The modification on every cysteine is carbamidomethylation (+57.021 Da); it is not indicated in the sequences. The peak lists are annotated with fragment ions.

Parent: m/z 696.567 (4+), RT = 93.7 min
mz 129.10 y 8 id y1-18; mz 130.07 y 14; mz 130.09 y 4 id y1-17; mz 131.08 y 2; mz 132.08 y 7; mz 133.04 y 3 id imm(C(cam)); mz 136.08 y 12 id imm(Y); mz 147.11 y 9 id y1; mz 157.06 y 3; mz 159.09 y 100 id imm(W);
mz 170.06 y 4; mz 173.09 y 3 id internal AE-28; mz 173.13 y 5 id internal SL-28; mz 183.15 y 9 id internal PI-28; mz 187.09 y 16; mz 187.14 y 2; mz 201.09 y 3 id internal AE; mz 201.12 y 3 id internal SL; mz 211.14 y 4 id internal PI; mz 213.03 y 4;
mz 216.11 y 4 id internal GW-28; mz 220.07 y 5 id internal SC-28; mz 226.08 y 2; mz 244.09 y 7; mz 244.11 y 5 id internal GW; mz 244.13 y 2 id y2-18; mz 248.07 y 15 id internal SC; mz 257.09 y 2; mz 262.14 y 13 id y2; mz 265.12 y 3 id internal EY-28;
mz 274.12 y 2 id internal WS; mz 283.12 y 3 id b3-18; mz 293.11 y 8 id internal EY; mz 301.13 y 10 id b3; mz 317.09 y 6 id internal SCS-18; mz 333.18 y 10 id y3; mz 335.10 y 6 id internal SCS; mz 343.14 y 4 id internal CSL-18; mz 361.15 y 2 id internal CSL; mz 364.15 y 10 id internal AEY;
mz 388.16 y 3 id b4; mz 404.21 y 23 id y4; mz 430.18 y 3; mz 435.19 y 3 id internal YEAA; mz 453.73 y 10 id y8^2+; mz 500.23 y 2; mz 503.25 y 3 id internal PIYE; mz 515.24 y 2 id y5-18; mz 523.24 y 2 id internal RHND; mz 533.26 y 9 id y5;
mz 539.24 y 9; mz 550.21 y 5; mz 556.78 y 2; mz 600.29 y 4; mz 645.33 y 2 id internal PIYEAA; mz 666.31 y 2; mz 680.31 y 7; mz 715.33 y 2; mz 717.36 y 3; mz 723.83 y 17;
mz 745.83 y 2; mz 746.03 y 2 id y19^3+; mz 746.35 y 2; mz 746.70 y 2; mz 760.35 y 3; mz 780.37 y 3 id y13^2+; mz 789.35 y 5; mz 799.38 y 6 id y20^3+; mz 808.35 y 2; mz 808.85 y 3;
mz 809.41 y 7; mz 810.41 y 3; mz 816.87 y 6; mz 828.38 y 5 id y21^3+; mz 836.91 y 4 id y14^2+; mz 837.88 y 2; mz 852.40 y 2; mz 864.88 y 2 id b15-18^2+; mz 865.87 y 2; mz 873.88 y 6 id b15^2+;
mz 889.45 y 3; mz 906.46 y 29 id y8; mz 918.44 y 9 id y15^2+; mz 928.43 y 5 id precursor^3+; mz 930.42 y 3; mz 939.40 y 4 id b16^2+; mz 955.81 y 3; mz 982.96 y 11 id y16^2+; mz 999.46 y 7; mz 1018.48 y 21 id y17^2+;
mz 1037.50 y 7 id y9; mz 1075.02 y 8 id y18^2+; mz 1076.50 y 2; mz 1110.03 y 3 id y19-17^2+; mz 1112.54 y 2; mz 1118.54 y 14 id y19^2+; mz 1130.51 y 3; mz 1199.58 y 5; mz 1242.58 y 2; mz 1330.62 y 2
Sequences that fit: {"GGWSCSLAEYIRHNDMPIYEAADK": "99%"}
Modifications: only the fixed ones | Molecular formula: C121H179N33O39S2 | Calculated mass: 2782.2479 Da | Bond coverage: 16 of 23 | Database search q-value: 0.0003 | Residues the ladder does not order: G1-W3, R12-D15, P17-Y19

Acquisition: Protein cleavage by trypsin. Instrument = Orbitrap Exploris 480; fragmentation = HCD.